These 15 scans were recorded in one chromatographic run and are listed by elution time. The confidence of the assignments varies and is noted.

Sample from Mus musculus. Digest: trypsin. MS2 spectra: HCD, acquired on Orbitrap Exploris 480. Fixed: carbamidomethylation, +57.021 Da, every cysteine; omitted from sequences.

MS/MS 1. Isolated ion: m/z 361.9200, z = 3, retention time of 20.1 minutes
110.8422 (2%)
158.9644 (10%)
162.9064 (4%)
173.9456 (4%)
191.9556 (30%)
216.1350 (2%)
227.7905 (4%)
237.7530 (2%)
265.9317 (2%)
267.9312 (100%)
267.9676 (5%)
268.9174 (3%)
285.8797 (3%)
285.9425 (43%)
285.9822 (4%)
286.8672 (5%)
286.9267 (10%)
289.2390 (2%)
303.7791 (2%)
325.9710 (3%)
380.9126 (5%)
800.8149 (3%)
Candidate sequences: no reliable match

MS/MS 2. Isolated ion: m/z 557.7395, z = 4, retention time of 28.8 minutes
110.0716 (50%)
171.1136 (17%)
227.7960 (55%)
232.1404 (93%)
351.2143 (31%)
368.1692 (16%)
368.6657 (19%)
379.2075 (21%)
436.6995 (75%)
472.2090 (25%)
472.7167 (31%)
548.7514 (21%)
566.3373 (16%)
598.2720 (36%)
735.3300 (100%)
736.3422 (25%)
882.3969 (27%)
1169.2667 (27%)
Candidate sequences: no reliable match

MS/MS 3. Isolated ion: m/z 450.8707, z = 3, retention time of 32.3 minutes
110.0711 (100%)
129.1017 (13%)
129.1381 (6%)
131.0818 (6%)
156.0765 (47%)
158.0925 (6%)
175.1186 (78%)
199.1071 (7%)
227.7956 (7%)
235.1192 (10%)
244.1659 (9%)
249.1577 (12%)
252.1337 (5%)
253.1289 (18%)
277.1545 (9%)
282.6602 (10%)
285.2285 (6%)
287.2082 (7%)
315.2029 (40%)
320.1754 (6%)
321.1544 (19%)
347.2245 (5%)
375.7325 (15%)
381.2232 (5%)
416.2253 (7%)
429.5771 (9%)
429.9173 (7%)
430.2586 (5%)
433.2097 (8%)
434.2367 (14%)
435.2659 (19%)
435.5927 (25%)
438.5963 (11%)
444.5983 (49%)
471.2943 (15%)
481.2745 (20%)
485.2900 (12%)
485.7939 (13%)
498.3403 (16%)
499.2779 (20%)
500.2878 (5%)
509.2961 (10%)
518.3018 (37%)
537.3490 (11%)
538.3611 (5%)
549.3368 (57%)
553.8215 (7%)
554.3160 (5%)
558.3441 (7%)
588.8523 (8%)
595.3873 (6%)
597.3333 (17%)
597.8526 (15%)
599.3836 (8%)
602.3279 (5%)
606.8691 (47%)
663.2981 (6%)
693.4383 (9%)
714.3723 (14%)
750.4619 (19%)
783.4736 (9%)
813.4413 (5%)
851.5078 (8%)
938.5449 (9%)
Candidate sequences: not identified

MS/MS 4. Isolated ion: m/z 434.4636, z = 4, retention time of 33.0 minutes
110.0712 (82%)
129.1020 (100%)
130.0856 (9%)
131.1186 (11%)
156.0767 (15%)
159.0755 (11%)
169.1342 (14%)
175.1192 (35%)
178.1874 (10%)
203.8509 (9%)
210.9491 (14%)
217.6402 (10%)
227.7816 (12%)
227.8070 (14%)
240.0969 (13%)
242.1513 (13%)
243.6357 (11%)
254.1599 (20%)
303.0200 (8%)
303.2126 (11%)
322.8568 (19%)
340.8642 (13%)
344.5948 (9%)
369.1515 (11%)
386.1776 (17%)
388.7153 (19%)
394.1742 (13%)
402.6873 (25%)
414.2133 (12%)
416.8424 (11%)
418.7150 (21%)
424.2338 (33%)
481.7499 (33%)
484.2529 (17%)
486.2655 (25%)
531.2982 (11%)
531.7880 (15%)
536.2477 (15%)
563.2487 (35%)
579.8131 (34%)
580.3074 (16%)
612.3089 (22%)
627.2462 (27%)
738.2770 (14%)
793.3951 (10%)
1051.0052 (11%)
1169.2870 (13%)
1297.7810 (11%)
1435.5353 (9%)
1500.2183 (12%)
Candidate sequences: unassigned

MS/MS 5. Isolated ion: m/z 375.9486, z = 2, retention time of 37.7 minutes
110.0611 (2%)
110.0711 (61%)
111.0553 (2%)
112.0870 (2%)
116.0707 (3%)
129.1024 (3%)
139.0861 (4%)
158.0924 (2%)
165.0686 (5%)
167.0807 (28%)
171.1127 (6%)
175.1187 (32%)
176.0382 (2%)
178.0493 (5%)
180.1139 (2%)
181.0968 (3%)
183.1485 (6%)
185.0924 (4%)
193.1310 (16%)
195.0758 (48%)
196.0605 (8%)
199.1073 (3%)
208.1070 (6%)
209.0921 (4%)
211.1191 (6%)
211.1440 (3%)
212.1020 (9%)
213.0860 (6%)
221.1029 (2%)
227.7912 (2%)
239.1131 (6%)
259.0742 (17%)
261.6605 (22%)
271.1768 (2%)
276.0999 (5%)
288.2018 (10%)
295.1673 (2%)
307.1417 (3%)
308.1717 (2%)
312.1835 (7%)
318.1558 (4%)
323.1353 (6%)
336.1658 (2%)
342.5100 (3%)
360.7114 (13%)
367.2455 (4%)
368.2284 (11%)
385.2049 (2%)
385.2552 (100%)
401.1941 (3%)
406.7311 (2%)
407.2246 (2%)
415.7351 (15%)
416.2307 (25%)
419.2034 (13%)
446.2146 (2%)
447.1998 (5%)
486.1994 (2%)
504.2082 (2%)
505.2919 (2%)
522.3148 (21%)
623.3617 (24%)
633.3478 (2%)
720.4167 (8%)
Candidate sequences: not identified

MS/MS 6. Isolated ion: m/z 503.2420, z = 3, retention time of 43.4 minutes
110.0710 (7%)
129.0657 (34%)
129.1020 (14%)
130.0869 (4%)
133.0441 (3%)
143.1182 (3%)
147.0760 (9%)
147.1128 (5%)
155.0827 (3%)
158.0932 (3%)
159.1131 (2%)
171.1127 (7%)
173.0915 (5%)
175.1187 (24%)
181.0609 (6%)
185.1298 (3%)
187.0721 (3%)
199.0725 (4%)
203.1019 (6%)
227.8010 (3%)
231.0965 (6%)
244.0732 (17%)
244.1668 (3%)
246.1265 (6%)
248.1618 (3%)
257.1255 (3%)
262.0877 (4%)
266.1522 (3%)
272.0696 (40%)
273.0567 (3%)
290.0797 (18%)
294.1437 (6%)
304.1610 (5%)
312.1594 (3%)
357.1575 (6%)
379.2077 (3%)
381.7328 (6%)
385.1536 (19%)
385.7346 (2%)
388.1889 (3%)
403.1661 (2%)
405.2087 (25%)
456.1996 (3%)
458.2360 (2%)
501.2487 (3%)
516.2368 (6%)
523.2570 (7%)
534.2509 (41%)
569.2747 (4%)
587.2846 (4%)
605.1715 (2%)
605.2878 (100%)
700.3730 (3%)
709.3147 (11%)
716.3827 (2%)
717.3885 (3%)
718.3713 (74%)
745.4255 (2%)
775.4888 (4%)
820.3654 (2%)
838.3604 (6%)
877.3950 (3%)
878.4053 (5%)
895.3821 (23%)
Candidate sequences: unknown
Some peaks fit a peptide that may have been co-isolated: ECLAETER (2+), giving y1 175.1187, b2 290.0797, y2 304.1610, b3 403.1661, y3 405.2087, y4 534.2509, y5 605.2878, y6 718.3713, y7 878.4053

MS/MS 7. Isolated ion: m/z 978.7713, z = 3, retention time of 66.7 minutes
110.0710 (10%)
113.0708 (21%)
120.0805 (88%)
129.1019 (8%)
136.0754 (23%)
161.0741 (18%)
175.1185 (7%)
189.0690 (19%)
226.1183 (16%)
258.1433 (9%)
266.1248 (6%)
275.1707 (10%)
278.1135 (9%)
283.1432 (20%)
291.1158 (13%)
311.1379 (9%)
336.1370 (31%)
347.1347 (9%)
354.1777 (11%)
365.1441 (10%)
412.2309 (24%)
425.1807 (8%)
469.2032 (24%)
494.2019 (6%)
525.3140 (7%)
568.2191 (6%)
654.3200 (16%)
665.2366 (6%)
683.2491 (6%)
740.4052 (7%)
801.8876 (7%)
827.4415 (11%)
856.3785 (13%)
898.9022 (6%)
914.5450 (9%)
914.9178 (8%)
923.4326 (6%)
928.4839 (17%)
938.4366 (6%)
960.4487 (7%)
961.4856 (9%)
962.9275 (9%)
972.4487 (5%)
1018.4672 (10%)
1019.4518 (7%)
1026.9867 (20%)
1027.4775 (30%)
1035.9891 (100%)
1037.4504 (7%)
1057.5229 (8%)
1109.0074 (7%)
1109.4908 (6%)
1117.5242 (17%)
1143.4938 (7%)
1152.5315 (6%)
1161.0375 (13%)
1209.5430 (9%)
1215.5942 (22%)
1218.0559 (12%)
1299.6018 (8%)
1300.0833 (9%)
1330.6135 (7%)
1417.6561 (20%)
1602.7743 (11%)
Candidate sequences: none found

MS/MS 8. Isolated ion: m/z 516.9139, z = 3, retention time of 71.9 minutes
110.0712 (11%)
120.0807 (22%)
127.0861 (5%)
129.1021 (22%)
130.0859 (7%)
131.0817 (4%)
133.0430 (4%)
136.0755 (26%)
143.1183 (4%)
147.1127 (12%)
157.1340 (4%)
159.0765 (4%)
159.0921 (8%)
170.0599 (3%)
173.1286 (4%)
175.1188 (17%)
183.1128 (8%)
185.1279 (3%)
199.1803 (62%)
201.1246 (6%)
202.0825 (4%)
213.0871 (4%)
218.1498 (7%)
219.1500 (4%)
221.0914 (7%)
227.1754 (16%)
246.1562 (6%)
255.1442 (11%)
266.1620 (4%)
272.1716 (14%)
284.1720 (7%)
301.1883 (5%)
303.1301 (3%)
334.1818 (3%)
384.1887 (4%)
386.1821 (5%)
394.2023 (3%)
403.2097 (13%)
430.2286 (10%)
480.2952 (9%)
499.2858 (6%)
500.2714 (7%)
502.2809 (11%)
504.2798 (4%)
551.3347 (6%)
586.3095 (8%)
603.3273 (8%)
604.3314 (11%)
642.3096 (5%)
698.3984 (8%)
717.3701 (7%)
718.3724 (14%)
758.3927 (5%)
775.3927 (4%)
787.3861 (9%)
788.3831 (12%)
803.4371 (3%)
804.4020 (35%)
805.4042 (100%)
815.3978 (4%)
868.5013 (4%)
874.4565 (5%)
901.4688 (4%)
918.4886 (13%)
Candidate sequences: {"SCENAIVCWKPGK": "55%"}
Peaks accounted for:
129.1021: y1-H2O
147.1127: y1
159.0921: imm W
130.0859: y1-NH3
301.1883: y3
874.4565: y7
775.3927: y6
133.0430: imm C(cam)
Likely co-fragmented peptide: LLSNTVMPR (2+), giving y1 175.1188, b2 227.1754, y2 272.1716, y3 403.2097, y4 502.2809, y5 603.3273, y6 717.3701, y7 804.4020

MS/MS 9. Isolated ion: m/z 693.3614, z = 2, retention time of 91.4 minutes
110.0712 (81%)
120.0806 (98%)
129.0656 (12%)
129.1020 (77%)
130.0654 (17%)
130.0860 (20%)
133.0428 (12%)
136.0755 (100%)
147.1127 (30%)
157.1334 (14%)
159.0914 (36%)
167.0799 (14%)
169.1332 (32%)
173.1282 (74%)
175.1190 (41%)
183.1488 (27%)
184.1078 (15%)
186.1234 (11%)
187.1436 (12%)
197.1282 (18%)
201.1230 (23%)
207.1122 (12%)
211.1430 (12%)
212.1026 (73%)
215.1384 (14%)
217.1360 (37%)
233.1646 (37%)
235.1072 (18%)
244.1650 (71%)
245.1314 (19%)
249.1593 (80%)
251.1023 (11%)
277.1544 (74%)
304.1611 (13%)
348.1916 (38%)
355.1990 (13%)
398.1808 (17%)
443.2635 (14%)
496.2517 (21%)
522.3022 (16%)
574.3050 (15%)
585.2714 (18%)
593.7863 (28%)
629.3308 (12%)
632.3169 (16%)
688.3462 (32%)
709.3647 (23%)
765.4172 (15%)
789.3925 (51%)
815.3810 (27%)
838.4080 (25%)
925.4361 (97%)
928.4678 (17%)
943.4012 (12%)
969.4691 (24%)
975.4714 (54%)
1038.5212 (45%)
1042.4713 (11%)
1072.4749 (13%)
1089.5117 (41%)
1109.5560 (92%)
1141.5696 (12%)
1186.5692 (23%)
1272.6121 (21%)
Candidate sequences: {"IYALSENVSSFR": "90%"}
Peaks accounted for:
136.0755: imm Y
120.0806: imm F
925.4361: y8
1109.5560: y10
249.1593: a2
277.1544: b2
1038.5212: y9
175.1190: y1
348.1916: b3
838.4080: y7
709.3647: y6
496.2517: y4
1272.6121: y11
443.2635: b4-H2O

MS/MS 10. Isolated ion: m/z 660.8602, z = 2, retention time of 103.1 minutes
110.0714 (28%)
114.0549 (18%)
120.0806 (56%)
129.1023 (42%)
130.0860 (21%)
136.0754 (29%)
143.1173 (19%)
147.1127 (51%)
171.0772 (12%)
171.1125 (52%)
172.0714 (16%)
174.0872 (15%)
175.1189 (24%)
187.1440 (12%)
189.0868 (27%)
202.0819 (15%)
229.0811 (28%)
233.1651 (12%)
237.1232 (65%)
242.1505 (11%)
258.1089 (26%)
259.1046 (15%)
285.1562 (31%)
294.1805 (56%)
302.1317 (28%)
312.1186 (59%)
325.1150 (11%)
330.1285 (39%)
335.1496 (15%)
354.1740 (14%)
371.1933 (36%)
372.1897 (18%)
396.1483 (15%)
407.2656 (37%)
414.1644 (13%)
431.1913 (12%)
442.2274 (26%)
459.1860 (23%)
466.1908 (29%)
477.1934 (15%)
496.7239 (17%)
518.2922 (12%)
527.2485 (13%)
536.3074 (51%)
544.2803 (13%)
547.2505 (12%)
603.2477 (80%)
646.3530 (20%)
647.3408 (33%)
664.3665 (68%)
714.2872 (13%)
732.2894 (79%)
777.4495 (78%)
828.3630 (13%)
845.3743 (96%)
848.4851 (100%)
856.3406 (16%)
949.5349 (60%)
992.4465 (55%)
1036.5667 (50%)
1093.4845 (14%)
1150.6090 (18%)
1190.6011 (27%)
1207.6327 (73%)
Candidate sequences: {"ISKQEAQELFK": "90%"}
Peaks accounted for:
1207.6327: y10
664.3665: y5
120.0806: imm F
294.1805: y2
536.3074: y4
147.1127: y1
129.1023: y1-H2O
407.2656: y3
371.1933: internal QEL
647.3408: y5-NH3
1190.6011: y10-NH3
442.2274: internal AQEL
130.0860: y1-NH3
646.3530: y5-H2O
518.2922: y4-H2O

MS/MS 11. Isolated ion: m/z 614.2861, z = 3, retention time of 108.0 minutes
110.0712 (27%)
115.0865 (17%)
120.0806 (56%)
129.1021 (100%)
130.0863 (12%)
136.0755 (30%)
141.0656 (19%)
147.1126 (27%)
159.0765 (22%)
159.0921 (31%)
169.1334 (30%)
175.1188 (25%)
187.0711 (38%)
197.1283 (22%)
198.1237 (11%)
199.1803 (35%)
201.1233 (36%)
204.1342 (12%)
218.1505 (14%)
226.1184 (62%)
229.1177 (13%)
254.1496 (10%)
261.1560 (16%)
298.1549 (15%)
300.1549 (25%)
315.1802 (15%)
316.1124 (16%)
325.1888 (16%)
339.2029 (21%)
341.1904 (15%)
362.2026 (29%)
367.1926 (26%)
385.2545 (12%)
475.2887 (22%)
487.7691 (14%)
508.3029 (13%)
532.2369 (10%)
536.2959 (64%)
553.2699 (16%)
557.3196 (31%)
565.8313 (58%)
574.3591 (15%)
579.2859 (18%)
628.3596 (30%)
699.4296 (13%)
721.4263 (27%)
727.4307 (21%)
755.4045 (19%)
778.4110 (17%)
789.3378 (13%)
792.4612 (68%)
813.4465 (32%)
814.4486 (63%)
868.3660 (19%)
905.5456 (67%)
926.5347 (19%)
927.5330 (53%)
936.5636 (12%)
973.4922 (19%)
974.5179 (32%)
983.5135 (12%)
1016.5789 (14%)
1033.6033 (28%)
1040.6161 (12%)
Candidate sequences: unassigned

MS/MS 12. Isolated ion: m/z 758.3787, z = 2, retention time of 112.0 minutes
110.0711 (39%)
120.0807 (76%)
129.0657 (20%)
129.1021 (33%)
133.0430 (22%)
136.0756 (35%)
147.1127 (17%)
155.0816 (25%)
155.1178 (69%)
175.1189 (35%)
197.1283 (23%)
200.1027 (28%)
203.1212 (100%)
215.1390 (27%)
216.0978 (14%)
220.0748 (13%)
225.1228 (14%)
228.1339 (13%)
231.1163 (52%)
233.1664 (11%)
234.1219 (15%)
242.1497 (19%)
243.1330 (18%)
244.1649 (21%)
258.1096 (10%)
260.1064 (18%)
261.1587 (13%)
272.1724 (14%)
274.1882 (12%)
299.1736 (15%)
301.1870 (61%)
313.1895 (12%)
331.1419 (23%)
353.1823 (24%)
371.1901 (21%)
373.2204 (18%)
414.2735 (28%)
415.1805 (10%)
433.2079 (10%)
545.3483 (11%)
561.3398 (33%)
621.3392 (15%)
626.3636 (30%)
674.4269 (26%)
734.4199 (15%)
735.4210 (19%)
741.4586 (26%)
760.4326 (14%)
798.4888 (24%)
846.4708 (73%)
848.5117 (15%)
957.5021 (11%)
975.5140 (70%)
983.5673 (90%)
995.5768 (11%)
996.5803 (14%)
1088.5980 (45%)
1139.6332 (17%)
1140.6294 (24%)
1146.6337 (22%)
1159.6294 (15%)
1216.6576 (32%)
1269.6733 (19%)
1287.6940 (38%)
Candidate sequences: unassigned

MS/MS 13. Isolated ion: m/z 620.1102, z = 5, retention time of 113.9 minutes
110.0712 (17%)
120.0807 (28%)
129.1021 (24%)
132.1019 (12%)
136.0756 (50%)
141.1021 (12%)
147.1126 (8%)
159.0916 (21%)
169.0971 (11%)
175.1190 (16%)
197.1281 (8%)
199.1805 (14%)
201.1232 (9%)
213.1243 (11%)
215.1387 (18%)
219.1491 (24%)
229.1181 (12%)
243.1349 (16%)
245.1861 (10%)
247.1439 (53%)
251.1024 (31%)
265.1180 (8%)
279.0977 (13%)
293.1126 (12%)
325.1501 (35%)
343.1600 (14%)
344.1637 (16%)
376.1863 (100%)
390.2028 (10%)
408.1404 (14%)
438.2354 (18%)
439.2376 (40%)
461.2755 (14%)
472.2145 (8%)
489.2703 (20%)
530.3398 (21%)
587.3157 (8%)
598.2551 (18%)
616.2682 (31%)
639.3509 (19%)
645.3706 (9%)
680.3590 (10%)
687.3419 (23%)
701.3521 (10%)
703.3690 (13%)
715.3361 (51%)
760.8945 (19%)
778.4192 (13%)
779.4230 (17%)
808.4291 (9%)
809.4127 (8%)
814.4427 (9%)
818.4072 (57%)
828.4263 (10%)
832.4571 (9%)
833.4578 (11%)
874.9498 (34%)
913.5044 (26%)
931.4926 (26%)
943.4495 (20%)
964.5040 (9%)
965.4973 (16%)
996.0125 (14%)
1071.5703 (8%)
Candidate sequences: no peptide assigned

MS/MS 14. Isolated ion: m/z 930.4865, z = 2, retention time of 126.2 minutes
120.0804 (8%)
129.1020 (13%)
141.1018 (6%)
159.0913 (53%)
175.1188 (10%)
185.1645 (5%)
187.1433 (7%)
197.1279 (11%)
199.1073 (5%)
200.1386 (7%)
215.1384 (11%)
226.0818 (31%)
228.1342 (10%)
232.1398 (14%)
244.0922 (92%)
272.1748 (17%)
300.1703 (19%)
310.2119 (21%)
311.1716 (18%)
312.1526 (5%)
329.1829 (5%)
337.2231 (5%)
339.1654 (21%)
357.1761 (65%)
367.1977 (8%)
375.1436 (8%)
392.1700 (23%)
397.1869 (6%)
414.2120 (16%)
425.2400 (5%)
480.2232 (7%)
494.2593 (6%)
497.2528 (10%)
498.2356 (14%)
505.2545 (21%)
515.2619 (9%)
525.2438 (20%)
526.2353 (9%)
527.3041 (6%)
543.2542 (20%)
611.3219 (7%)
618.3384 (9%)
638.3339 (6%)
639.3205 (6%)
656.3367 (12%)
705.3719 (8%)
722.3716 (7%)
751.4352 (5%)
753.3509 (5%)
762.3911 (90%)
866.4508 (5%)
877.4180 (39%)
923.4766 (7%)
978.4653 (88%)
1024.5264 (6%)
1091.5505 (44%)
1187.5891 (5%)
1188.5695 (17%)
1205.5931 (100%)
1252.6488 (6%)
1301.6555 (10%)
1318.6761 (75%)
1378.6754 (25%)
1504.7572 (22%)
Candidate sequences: no confident match

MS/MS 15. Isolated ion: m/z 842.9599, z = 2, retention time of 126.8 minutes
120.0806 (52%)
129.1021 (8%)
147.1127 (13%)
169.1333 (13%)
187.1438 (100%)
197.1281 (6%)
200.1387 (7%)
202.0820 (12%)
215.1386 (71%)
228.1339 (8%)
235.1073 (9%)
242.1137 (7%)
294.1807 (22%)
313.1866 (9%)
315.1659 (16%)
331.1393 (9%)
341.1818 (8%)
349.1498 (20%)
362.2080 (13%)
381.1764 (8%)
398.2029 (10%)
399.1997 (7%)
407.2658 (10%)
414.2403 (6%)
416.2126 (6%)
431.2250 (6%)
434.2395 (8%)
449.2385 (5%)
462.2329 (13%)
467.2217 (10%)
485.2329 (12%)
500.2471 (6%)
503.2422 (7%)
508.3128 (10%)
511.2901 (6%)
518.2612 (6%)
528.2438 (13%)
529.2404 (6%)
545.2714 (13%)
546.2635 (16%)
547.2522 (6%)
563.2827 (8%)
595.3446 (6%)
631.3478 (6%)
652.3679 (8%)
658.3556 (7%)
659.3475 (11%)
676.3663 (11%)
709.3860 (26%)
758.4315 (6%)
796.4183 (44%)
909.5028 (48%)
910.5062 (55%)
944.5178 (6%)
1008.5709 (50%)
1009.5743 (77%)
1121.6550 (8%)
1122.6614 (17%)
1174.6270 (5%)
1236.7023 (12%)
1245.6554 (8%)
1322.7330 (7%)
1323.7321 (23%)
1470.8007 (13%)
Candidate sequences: none found